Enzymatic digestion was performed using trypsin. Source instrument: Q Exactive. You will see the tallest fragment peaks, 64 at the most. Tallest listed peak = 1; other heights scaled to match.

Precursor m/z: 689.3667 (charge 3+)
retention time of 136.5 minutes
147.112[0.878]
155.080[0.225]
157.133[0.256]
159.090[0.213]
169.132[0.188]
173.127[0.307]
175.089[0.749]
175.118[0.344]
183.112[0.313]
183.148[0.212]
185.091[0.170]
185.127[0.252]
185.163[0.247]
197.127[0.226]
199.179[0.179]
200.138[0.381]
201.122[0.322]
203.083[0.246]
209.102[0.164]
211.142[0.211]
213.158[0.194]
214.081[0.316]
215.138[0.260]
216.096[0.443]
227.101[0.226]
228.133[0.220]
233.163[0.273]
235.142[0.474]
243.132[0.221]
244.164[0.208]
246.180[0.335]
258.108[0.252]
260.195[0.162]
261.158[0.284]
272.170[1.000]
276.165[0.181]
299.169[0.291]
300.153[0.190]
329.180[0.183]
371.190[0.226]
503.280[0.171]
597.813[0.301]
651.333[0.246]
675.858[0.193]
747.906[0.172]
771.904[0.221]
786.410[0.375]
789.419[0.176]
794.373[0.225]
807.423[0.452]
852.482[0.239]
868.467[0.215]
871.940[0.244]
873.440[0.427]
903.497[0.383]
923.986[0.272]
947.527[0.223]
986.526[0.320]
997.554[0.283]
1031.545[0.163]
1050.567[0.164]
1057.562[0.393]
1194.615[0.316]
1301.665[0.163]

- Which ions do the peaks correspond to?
  y1 (147.112), imm(W) (159.090), a2 (175.089), b2 (203.083), y2 (246.180), int GAE (258.108), int AEV (300.153), int QEL (371.190), y5 (503.280), y11^2 (597.813), y7 (786.410), y16^2 (868.467), y8 (873.440), y17-NH3^2 (923.986), y9 (986.526), y10 (1057.562), y11 (1194.615)

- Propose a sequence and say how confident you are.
  AMQELVSLHAISPWGAEVK
Certainty: fairly high
Alternative assignments: none

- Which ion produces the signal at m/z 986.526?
  What appears at m/z 986.526 is y9, namely the last 9 residues (ISPWGAEVK), charge 1+.